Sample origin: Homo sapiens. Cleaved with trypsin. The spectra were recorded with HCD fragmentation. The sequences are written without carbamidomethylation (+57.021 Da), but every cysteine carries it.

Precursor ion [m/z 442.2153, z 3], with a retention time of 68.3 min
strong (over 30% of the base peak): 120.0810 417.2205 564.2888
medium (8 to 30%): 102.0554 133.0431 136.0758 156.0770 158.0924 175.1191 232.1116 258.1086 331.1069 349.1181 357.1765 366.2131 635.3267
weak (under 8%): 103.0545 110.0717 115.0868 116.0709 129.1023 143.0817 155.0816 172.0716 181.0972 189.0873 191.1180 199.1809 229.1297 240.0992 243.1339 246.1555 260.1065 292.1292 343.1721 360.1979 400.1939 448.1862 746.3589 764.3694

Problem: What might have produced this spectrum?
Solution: STCVLEAFGNAR (confidence 0.99)

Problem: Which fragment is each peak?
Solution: immonium E 102.0554 | immonium F 120.0810 | immonium C(cam) 133.0431 | y1-NH3 158.0924 | int GN 172.0716 | y1 175.1191 | b2 189.0873 | y2-NH3 229.1297 | int CV-CO 232.1116 | int LE 243.1339 | y2 246.1555 | int CV 260.1065 | b3-H2O 331.1069 | y3-NH3 343.1721 | b3 349.1181 | y3 360.1979 | y4-NH3 400.1939 | y4 417.2205 | b4 448.1862 | y5 564.2888 | y6 635.3267 | y7-H2O 746.3589 | y7 764.3694

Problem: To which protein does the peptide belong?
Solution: Unconventional myosin-Ig (MYO1G, B0I1T2), residues 141 to 152.

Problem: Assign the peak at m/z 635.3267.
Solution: Peak m/z 635.3267 -> y6: the last 6 residues (AFGNAR), charge 1+.

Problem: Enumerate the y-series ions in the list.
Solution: y1, y2, y3, y4, y5, y6 and y7.